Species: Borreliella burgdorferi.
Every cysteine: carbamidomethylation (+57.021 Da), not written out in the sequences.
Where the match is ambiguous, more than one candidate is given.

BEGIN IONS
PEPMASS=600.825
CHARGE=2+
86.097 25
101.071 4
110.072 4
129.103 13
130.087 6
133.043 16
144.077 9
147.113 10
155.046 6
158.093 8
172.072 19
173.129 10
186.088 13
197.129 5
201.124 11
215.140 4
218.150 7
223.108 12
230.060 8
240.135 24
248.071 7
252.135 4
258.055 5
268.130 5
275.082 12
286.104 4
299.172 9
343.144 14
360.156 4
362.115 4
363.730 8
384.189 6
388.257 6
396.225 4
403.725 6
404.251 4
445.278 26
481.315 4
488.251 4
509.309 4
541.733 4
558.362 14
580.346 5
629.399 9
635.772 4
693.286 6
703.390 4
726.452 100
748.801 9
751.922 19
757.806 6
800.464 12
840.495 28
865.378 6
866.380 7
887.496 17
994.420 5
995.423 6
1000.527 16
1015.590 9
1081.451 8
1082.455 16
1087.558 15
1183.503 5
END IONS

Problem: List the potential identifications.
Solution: LSCNPAIGGLAK [very strong]

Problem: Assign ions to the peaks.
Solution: 86.097 L/I immonium; 129.103 y1-H2O+; 130.087 y1-NH3+; 133.043 C(cam) immonium; 147.113 y1+; 173.129 a2+; 201.124 b2+; 218.150 y2+; 230.060 internal-SC-H2O; 248.071 internal-SC; 275.082 internal-CN; 299.172 internal-AIGG; 343.144 b3-H2O+; 362.115 internal-SCN; 363.730 y8++; 388.257 y4+; 396.225 internal-NPAI; 445.278 y5+; 509.309 internal-PAIGGL; 558.362 y6+; 629.399 y7+; 726.452 y8+; 840.495 y9+; 1000.527 y10+; 1087.558 y11+